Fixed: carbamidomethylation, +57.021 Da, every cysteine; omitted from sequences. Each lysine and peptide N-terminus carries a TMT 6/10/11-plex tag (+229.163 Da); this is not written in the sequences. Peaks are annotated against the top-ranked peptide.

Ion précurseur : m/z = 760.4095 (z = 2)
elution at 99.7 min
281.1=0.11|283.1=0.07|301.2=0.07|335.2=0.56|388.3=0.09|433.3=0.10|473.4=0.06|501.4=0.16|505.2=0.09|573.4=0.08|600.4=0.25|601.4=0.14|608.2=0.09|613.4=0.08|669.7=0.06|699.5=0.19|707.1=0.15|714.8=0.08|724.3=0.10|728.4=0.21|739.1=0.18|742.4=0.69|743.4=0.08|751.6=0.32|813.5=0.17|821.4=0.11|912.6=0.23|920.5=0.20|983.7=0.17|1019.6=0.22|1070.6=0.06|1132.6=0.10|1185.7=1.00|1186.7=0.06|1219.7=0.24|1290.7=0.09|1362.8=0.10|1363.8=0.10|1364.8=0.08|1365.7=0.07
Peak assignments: {"335.2": "y2", "608.2": "y5", "821.4": "y7", "920.5": "y8", "1019.6": "y9", "1132.6": "y10", "1219.7": "y11", "301.2": "b1", "388.3": "b2", "501.4": "b3", "600.4": "b4", "699.5": "b5", "813.5": "b6", "912.6": "b7", "983.7": "b8", "1070.6": "b9", "1185.7": "b10", "473.4": "a3", "751.6": "precursor-H2O++", "1186.7": "b10 iso1"}
Ranked matches:
1) ASLVVNVASDCR (secure, 99%)
Calculated monoisotopic mass: 1518.8027 Da
Bonds covered: 10 of 11
Taxon: Mus musculus
Order not fixed by the main ion series: C11-R12

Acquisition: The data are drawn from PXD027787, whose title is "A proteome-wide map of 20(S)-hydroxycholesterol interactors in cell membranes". Source species: Mus musculus. Sample details: strain: NIH3T3; material: cell lysate; extract: biotinylated 20(S)-hydroxycholesterol probe pulldown; method: TMT6plex labelling, real-time search. enzyme=trypsin. Fragmented using CID. Fragment masses are of low resolution, good to about 0.5 m/z.